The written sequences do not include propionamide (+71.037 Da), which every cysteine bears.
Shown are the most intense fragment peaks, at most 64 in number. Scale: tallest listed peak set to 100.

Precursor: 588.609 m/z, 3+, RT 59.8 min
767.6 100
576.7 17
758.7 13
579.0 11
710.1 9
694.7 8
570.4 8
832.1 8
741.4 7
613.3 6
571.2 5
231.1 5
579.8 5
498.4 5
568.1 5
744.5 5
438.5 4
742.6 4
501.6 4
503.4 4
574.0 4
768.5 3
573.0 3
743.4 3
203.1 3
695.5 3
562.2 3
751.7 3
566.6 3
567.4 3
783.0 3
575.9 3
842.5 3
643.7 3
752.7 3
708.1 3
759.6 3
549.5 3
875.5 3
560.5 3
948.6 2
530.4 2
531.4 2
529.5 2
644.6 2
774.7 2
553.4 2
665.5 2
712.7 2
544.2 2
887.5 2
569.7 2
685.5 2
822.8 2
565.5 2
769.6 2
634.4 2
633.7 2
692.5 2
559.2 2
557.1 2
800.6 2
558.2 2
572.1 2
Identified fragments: y4 at 498.4, y5 +D at 613.3, y7 +TQ at 842.5, y12 2+ at 710.1, y13 2+ +D at 767.6, b2 +TE at 231.1, b10 2+ at 576.7, y13-H2O 2+ at 758.7, a2 at 203.1
Shortlist:
1. TEDGKIDYTQDFFGK - 99%
Molecular formula: C79H114N18O28
Share of listed intensity explained: 47%
Bonds covered: 5 of 14
Order taken from the database: T1-E2, G4-Y8, T9-Q10, F12-K15

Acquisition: The specimen is from Clostridioides difficile 630. Recorded for this sample: strain: 630Δerm; material: cells; extract: cytosolic protein fraction; medium: brain heart infusion (BHI) complex medium; time: late exponential phase; internal standard: 15N-labelled cells grown on 15N-CDCM. Proteins were cut into peptides with trypsin. Tandem mass spectra were obtained on LTQ Orbitrap Velos by means of CID fragmentation. Fragment masses are of low resolution, good to about 0.5 m/z.